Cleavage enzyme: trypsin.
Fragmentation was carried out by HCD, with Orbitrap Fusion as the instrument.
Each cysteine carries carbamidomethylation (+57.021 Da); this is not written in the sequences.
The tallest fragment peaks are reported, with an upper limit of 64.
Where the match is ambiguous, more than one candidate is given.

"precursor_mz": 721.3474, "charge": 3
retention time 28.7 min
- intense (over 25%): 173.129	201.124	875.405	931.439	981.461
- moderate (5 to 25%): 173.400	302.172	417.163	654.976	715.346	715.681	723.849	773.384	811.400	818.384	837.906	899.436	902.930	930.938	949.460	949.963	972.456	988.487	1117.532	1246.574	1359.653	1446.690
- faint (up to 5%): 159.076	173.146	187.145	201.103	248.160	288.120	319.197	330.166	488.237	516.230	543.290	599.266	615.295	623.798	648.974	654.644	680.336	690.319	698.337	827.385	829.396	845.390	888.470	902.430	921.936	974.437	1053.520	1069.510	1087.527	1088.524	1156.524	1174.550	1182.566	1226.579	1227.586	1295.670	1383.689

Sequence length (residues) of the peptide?
21 residues in total.

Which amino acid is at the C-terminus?
Lysine, written K.

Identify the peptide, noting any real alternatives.
TVTGEEVSLEELGGAM(ox)SHATK
P(correct): 99%
Runners-up: n/a

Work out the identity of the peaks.
| m/z | ion |
|---|---|
| 248.160 | y2 |
| 319.197 | y3 |
| 543.290 | y5 |
| 690.319 | y6 |
| 818.384 | y8 |
| 875.405 | y9 |
| 988.487 | y10 |
| 1117.532 | y11 |
| 1246.574 | y12 |
| 1359.653 | y13 |
| 680.336 | y13++ |
| 1446.690 | y14 |
| 723.849 | y14++ |
| 773.384 | y15++ |
| 837.906 | y16++ |
| 902.430 | y17++ |
| 930.938 | y18++ |
| 981.461 | y19++ |
| 654.644 | y19+++ |
| 201.124 | b2 |
| 302.172 | b3 |
| 488.237 | b5 |
| 1174.550 | b11 |
| 829.396 | y16-NH3++ |
| 921.936 | y18-H2O++ |
| 949.460 | y19-CH4SO++ |
| 972.456 | y19-H2O++ |
| 599.266 | b6-H2O |
| 698.337 | b7-H2O |
| 173.129 | a2 |
| 715.346 | prec-H2O+++ |
| 159.076 | internal-TG |
| 288.120 | internal-TGE |
| 330.166 | internal-SLE |
| 417.163 | internal-TGEE |
| 654.976 | y19+++ 13C |
| 715.681 | prec-H2O+++ 13C |
| 902.930 | y17++ 13C |
| 931.439 | y18++ 13C |
| 949.963 | y19-CH4SO++ 13C |